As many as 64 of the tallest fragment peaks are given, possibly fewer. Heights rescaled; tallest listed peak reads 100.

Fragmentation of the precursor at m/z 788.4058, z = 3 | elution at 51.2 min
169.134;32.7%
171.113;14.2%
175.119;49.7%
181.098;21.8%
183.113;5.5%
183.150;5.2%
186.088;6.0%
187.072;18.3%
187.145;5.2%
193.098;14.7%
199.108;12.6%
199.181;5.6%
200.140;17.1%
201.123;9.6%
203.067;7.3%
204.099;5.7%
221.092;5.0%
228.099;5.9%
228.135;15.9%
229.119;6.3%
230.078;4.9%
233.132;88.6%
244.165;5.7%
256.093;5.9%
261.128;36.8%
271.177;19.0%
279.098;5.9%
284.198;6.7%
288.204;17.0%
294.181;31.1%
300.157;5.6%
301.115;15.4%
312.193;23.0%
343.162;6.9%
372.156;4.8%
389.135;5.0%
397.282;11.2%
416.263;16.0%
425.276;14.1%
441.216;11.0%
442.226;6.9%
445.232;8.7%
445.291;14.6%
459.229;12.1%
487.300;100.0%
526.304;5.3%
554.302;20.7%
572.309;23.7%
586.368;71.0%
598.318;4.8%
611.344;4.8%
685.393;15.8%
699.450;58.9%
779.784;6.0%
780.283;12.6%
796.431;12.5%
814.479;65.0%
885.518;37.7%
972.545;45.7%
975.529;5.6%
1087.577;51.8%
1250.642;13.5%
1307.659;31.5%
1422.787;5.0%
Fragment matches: 171.113 internal VA, 175.119 y1, 181.098 internal PT-H2O, 186.088 internal NA, 187.072 internal AD, 193.098 internal GY-CO, 199.108 internal PT, 201.123 internal DL-CO, 203.067 internal DS, 221.092 internal GY, 229.119 internal DL, 230.078 internal DN, 233.132 a2, 261.128 b2, 271.177 y2-NH3, 279.098 internal YD, 284.198 internal LVA, 288.204 y2, 294.181 b3-CH4SO, 300.157 internal IAD, 301.115 internal ADN, 312.193 internal LPT, 416.263 y3, 425.276 internal LPTI, 441.216 b4-H2O, 459.229 b4, 487.300 y4, 554.302 b5-H2O, 572.309 b5, 586.368 y5, 611.344 internal PTIIAD, 685.393 b6, 699.450 y6, 814.479 y7, 885.518 y8, 972.545 y9, 1087.577 y10, 1250.642 y11, 1307.659 y12
Call: M(+15.99)LPTIIADNAGYDSADLVAQLR (confidence 99%)
PTMs: oxidation on M1
Chemical formula: C102H167N27O35S
Calculated mass: 2362.1839 Da
Precursor mass error: +5.0 ppm
Explained intensity: 82%
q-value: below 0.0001
Source protein: T-complex protein 1 subunit beta (CCT2, P78371)
Protein positions: 445-466
Neutral mass: 2362.196 Da
Residues the ladder does not order: M1-L2, P3-T4, A7-A10

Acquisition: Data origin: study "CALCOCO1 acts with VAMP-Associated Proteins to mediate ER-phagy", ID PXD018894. The sample originates from Homo sapiens. Conditions of this sample: strain: Flp-In T-REx HEK293; material: cell lysate; genotype: stable expression of EGFP-CALCOCO1; treatment: bait: EGFP-CALCOCO1; extract: GFP immunoprecipitate. enzyme=trypsin. Recorded with HCD fragmentation (instrument: Q Exactive).